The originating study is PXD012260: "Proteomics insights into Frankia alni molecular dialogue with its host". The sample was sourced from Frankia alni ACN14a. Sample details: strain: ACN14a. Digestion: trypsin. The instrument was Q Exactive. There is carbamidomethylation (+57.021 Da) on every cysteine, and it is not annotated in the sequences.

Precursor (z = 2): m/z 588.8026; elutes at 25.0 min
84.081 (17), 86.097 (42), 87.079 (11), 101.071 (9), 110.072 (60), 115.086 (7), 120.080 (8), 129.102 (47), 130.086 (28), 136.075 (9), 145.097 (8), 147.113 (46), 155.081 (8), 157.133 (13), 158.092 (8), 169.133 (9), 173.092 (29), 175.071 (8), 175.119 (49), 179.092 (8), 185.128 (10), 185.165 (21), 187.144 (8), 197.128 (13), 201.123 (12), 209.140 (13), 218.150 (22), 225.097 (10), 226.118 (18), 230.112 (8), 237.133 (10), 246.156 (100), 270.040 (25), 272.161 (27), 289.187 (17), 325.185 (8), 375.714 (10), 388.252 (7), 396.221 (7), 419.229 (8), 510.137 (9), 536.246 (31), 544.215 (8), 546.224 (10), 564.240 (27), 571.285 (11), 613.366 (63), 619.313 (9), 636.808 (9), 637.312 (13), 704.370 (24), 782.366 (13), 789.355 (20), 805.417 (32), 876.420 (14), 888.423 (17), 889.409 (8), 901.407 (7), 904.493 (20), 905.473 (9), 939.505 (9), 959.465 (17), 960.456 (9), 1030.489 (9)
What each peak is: y6 = 613.366 | Imm-H = 110.072 | y1-H2O = 129.102 | y1 = 147.113 | Imm-L/I = 86.097 | a5 = 536.246 | y1-NH3 = 130.086 | y3-NH3 = 272.161 | b5 = 564.240 | y2 = 218.150 | b7 = 789.355 | Imm-K-NH3 = 84.081 | b8 = 888.423 | b9 = 959.465 | y3 = 289.187 | a2 = 197.128 | y2-NH3 = 201.123 | y7 2+ = 375.714 | b5-H2O = 546.224 | b10 = 1030.489 | Imm-Q = 101.071 | int PQV = 325.185 | y8 2+ = 419.229 | int PQVA = 396.221 | y4 = 388.252
Candidates, best first:
1. [Gln->pyro-Glu]-QLDSHPQVAAK - very strong, 99%
Chemical formula: C51H81N15O17; Calculated monoisotopic mass: 1175.5935 Da; Precursor error: -2.4 ppm; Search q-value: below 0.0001; Protein: DUF3618 domain-containing protein (FRAAL0499, Q0RTC7); Residues: 116-126; Species: Frankia alni; Observed mass: 1175.591 Da